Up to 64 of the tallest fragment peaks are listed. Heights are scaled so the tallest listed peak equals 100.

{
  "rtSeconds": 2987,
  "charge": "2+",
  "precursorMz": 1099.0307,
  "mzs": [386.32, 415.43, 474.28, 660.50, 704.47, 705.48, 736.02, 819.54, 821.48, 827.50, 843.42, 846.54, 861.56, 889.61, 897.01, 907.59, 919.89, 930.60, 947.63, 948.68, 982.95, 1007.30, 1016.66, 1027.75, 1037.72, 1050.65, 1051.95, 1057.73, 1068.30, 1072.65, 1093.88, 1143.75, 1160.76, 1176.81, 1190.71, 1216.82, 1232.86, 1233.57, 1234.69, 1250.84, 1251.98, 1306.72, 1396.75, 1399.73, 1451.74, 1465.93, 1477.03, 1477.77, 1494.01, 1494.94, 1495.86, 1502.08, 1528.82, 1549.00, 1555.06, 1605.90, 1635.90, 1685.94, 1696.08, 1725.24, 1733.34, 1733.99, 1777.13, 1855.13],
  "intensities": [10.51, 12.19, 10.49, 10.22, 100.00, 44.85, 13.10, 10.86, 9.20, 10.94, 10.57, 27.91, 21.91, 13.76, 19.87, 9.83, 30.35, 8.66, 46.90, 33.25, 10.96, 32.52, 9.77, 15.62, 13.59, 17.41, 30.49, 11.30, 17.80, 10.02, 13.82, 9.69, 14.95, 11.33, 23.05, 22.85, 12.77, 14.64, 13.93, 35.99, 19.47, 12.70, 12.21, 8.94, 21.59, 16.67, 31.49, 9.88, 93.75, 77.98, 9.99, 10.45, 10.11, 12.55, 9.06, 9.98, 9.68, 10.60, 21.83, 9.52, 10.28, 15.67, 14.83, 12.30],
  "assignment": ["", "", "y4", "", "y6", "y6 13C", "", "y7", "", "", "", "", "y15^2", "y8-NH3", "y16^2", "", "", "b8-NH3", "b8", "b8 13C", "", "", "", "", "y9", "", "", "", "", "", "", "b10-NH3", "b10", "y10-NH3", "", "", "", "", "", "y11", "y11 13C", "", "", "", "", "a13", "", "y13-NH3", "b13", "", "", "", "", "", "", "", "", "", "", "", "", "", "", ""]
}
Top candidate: IYKALNEDGRMSDTELGER (confidence 0.90)
Modified residues: none | Calculated mass: 2196.0481 Da | Intensity explained: 42% | Bonds covered: 7 of 18 | Source protein: Lrp/AsnC family transcriptional regulator (JK351_17830, A0A8T5C575) | Species: Haloferax volcanii | Measured neutral mass: 2196.047 Da | Residues whose order the peaks leave open: I1-K3, L5-D8, G9-R10, M11-S12, T14-E15, L16-R19

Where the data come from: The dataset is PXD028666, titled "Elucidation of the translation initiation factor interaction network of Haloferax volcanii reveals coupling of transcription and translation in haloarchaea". Species: Haloferax volcanii. Recorded for this sample: material: cytoplasmic extract, nickel affinity eluate; extract: His6-tag co-affinity isolation, tryptic digest. The enzyme used for digestion was trypsin. Tandem mass spectra were obtained on LTQ Orbitrap Velos by means of CID fragmentation. Fragment masses are of low resolution, good to about 0.5 m/z.